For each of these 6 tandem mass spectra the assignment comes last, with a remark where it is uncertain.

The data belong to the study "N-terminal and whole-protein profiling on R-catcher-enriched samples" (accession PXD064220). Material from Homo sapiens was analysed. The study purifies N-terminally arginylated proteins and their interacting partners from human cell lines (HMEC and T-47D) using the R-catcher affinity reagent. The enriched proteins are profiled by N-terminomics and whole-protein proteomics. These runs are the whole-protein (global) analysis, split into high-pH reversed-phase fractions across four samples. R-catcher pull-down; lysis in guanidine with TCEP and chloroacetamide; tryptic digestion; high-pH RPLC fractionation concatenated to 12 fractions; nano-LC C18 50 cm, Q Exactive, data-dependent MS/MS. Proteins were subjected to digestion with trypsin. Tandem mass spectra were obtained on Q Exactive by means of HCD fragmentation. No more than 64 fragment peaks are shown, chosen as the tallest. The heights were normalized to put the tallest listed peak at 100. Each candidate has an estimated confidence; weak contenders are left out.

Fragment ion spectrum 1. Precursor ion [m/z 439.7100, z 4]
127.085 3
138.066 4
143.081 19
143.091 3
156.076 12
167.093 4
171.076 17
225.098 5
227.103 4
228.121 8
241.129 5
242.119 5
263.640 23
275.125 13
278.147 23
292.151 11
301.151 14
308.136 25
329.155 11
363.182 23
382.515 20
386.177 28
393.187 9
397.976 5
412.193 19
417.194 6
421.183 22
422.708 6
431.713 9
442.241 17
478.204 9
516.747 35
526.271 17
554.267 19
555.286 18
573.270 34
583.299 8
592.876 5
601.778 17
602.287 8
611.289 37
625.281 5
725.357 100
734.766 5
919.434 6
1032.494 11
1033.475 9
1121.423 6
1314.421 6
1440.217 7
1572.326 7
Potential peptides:
1) GDRGPAGP(ox)P(ox)GHP(ox)GP(ox)P(ox)GPR 70%
Fragment matches:
143.081 internal-GP(ox)-CO
156.076 b3-H2O^2+
171.076 internal-GP(ox)
227.103 internal-P(ox)P(ox)
242.119 b5^2+
278.147 y5^2+
308.136 internal-P(ox)GH
329.155 b3
363.182 y7^2+
382.515 y11^3+
386.177 b4
421.183 internal-P(ox)P(ox)GH
431.713 y8^2+
442.241 y4
478.204 internal-P(ox)GHP(ox)G
516.747 y10^2+
526.271 a6
554.267 b6
555.286 y5
573.270 y11^2+
583.299 a7
601.778 y12^2+
611.289 b7
725.357 y7
919.434 y9
1032.494 y10

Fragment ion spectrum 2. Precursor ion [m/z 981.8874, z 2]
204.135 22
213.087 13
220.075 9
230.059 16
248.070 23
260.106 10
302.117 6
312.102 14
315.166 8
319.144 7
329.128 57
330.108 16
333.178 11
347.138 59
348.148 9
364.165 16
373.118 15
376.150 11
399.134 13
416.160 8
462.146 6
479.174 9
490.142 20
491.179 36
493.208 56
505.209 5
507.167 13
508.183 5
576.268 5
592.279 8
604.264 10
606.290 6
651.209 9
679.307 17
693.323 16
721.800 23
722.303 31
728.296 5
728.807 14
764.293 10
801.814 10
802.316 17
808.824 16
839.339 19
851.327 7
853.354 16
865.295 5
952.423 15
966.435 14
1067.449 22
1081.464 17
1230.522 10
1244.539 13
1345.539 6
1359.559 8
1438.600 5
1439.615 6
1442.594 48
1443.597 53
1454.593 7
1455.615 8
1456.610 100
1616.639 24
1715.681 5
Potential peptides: unknown

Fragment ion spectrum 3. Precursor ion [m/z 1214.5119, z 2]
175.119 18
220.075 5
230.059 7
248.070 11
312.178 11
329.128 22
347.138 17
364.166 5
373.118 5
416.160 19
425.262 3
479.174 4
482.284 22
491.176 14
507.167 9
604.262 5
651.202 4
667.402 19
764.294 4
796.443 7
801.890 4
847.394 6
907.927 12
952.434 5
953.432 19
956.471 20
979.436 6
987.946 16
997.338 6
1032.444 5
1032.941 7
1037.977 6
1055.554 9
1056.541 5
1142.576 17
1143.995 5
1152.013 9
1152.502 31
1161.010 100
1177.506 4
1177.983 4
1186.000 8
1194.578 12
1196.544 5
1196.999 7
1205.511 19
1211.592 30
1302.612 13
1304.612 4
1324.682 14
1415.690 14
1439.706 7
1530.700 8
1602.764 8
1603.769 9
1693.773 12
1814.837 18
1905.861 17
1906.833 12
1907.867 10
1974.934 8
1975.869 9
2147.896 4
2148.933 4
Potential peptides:
1) C(cam)SVC(cam)P(ox)DYDLC(cam)SVC(cam)EGKGLHR 75%
Fragment matches:
175.119 y1
220.075 a2
230.059 b2-H2O
248.070 b2
312.178 y2
329.128 b3-H2O
347.138 b3
425.262 y3
479.174 a4
482.284 y4
507.167 b4
667.402 y6
796.443 y7
847.394 y14^2+
952.434 y16-H2O^2+
956.471 y8
1032.444 y17-H2O^2+
1032.941 y17-NH3^2+
1142.576 y10
1205.511 parent-H2O^2+
1302.612 y11
1415.690 y12
1693.773 y14

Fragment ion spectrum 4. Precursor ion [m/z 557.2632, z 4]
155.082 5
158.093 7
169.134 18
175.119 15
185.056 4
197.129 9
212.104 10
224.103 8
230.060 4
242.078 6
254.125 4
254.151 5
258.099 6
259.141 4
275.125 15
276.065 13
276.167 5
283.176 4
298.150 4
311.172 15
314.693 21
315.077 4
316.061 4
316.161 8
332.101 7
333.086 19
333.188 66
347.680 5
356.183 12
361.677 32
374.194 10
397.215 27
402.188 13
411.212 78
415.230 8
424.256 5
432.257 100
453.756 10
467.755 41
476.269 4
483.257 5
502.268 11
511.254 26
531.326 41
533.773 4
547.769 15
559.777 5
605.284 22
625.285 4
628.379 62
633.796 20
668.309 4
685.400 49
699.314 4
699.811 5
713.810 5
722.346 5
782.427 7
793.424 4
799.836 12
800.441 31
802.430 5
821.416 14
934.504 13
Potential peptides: unknown

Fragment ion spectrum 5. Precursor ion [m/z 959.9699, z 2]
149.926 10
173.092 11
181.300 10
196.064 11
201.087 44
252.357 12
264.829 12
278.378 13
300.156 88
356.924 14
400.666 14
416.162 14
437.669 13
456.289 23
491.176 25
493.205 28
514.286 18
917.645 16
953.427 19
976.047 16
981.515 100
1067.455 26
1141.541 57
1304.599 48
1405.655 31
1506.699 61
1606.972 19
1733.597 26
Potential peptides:
1) GE(me)VITTYC(cam)PANNEPIAR 90%
Fragment matches:
173.092 a2
201.087 b2
300.156 b3
456.289 y4
514.286 b5
981.515 y9
1141.541 y10
1304.599 y11
1405.655 y12
1506.699 y13

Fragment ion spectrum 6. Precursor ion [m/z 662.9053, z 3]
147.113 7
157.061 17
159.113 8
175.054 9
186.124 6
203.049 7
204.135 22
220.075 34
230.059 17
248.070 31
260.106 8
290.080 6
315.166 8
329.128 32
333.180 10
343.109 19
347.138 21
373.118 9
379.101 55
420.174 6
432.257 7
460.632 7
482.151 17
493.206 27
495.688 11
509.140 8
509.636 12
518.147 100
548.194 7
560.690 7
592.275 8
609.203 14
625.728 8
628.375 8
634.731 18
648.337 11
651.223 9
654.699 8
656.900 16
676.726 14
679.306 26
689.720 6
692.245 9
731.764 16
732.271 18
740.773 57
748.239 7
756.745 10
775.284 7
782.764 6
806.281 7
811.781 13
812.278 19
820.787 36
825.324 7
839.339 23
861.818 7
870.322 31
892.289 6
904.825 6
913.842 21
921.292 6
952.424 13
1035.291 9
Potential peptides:
1) C(cam)SVC(cam)PDYDLC(cam)SVC(cam)EGK, carrying a calcium ion in place of two protons (+37.947 Da) at an undetermined site 90%
Fragment matches:
147.113 y1
186.124 y2-H2O
204.135 y2
220.075 a2
230.059 b2-H2O
248.070 b2
260.106 internal-VC(cam)
290.080 internal-C(cam)E
315.166 y3-H2O
329.128 b3-H2O
333.180 y3
347.138 b3
373.118 internal-C(cam)PD
420.174 y7^2+
493.206 y4
592.275 y5
625.728 y10-H2O^2+
634.731 y10^2+
656.900 parent-H2O^3+
679.306 y6
692.245 y11^2+
731.764 y12-H2O^2+
732.271 y12-NH3^2+
740.773 y12^2+
811.781 y13-H2O^2+
812.278 y13-NH3^2+
820.787 y13^2+
839.339 y7
861.818 y14-NH3^2+
870.322 y14^2+
904.825 y15-H2O^2+
913.842 y15^2+
952.424 y8
1035.291 b8